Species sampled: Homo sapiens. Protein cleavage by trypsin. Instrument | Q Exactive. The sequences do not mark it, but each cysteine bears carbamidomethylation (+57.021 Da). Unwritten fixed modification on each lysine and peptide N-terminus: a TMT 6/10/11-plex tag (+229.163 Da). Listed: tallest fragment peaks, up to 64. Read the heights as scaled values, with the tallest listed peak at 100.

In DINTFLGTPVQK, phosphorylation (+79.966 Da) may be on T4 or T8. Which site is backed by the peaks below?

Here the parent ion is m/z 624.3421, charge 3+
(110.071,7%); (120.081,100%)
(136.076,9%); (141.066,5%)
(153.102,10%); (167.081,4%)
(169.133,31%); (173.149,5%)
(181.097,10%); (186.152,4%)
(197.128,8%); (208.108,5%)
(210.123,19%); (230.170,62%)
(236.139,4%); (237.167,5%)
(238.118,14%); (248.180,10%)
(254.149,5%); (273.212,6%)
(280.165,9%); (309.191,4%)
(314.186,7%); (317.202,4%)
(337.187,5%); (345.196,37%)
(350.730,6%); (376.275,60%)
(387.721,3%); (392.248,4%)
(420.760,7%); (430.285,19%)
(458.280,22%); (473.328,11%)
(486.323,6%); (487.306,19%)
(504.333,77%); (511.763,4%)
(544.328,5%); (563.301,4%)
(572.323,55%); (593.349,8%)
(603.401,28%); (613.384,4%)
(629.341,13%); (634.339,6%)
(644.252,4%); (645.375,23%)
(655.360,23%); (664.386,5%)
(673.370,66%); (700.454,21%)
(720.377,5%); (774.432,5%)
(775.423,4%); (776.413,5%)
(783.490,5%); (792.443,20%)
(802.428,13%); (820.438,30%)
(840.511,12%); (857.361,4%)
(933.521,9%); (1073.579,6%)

The assignment to T8 agrees with b4 at 673.370, b5 at 820.438 and b6 at 933.521, while the assignment to T4 does not. T8 bears the modification, and the peptide is DINTFLGT[+79.9663]PVQK.

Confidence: 99%
Peaks accounted for:
| m/z | ion |
|---|---|
| 120.08 | imm F |
| 504.33 | y2 |
| 673.37 | b4 |
| 230.17 | cleaved tag |
| 376.28 | y1 |
| 572.32 | b3 |
| 345.20 | b1 |
| 169.13 | int. PV-CO |
| 820.44 | b5 |
| 603.40 | y3 |
| 655.36 | b4-H2O |
| 645.38 | a4 |
| 458.28 | b2 |
| 700.45 | y4 |
| 792.44 | a5 |
| 487.31 | y2-NH3 |
| 430.29 | a2 |
| 802.43 | b5-H2O |
| 840.51 | y6-H3PO4 |
| 933.52 | b6 |
| 197.13 | int. PV |
| 420.76 | y6-H3PO4++ |
| 486.32 | y2-H2O |
| 350.73 | y4++ |
| 1073.58 | b8-H3PO4 |
| 544.33 | a3 |
| 783.49 | y5-H3PO4 |
| 392.25 | y5-H3PO4++ |
| 317.20 | a1 |